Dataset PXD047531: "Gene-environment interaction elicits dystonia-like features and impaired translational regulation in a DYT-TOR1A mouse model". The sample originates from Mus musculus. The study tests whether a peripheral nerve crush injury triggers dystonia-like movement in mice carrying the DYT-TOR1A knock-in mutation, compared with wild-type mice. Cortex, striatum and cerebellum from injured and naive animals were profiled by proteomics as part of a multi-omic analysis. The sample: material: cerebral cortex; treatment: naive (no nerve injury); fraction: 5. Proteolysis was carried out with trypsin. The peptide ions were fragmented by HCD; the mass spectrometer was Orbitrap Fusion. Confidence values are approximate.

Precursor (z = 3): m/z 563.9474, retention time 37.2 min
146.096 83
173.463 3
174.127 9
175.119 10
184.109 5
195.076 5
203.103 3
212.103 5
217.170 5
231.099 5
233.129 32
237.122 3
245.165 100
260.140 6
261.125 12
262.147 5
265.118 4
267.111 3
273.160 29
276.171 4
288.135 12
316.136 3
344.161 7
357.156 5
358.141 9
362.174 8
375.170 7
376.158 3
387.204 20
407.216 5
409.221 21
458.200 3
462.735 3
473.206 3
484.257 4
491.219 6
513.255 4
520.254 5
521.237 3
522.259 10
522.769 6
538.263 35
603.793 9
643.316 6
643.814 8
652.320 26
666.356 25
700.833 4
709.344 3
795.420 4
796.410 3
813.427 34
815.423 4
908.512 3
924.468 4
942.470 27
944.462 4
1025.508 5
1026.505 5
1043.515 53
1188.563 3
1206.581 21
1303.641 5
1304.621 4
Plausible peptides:
1. [Delta:H(2)C(2)]-VFNPYTEFKEFSR [fairly confident, 90%]
Modified residues: an acetaldehyde adduct on the N-terminus | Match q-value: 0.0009 | Precursor neutral mass: 1688.820 Da | Residues the ladder does not order: V1-F2, F11-S12
Peaks accounted for: 245.165: a2, 1043.515: y8, 538.263: y4, 813.427: y6, 273.160: b2, 942.470: y7, 652.320: y10++, 666.356: y5, 409.221: y3, 1206.581: y9, 387.204: b3, 261.125: y4-NH3++, 522.259: y8++, 175.119: y1, 603.793: y9++, 643.814: y10-NH3++, 362.174: int. PYT, 375.170: int. NPY, 344.161: int. PYT-H2O, 643.316: y10-H2O++, 520.254: y4-H2O, 407.216: y6++, 1026.505: y8-H2O M+1, 231.099: int. TE, 212.103: int. NP, 1303.641: y10, 1025.508: y8-H2O, 184.109: int. NP-CO, 513.255: y8-H2O++, 700.833: y11-NH3++, 924.468: y7-H2O, 276.171: int. FK, 265.118: int. YT, 484.257: b4, 795.420: y6-H2O, 237.122: int. YT-CO, 521.237: y4-NH3, 709.344: y11++, 203.103: int. TE-CO, 1188.563: y9-H2O, 462.735: y7-H2O++